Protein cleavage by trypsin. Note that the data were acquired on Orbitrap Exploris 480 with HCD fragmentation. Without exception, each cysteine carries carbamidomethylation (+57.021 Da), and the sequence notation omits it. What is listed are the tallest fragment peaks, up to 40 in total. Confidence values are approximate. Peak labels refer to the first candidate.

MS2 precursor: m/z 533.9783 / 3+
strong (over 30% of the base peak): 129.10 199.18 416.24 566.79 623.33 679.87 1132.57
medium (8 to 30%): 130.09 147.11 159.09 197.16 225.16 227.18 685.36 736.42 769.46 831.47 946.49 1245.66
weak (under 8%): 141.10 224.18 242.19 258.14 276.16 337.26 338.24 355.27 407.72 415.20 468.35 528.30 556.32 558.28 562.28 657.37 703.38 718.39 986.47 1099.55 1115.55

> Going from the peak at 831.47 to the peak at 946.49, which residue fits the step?
With a residue mass of 115.03, aspartate (D) matches the gap of 115.02.

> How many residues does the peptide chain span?
Its length is 13 residues.

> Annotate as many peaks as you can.
147.11 [y1] | 276.16 [y2] | 562.28 [y5] | 718.39 [y6] | 831.47 [y7] | 416.24 [y7++] | 946.49 [y8] | 1132.57 [y9] | 566.79 [y9++] | 1245.66 [y10] | 623.33 [y10++] | 679.87 [y11++] | 736.42 [y12++] | 242.19 [b2] | 355.27 [b3] | 468.35 [b4] | 769.46 [b6] | 129.10 [y1-H2O] | 130.09 [y1-NH3] | 258.14 [y2-H2O] | 407.72 [y7-NH3++] | 1115.55 [y9-NH3] | 558.28 [y9-NH3++] | 224.18 [b2-H2O] | 225.16 [b2-NH3] | 337.26 [b3-H2O] | 338.24 [b3-NH3] | 528.30 [parent-NH3+++] | 199.18 [internal-LI-CO] | 227.18 [internal-LI] | 415.20 [internal-IWD] | 159.09 [imm(W)]

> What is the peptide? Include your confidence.
KLIIWDIRTGQEK (confidence 99%)

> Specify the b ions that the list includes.
b2, b3, b4 and b6.